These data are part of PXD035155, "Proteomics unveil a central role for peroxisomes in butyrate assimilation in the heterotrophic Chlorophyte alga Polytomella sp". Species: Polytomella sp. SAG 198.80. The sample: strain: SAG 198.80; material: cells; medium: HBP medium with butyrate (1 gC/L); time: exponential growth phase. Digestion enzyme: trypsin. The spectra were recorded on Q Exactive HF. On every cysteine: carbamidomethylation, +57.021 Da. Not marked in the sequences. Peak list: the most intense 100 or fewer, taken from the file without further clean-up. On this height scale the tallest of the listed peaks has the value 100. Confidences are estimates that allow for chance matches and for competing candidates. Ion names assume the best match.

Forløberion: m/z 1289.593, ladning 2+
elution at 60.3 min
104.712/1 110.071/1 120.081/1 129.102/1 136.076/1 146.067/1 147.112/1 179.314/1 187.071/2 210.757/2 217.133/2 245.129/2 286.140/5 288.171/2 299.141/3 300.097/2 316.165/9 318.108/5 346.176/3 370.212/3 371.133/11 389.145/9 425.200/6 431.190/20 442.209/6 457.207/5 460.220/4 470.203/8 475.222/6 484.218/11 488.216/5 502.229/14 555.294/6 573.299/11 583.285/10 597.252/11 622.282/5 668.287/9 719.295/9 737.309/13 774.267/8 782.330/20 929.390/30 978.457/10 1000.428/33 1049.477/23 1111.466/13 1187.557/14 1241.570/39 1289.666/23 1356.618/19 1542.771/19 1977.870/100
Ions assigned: 147.112 y1 +K, 425.200 y3 +YD, 597.252 y5 +GD, 668.287 y6 +A, 782.330 y7 +N, 929.390 y8 +F, 1000.428 y9 +A, 1241.570 y11 +LQ, 1356.618 y12 +D, 1977.870 y17, 316.165 b2 +LW(ox), 431.190 b3 +D, 502.229 b4 +A, 129.102 y1-H2O, 1111.466 y10-NH3, 484.218 b4-H2O, 583.285 b5-H2O, 288.171 a2, 187.071 int(DA), 217.133 int(PF-CO), 245.129 int(PF), 286.140 int(DAV), 318.108 int(W(ox)D), 346.176 int(PFT), 389.145 int(W(ox)DA), 622.282 int(PFTEF), 737.309 int(PFTEFD), 120.081 F immonium, 136.076 Y immonium
Interpretation: LW(ox)DAVPFTEFDLQAFNAGDYDK
Match confidence: leaning
Measured neutral mass: 2577.171 Da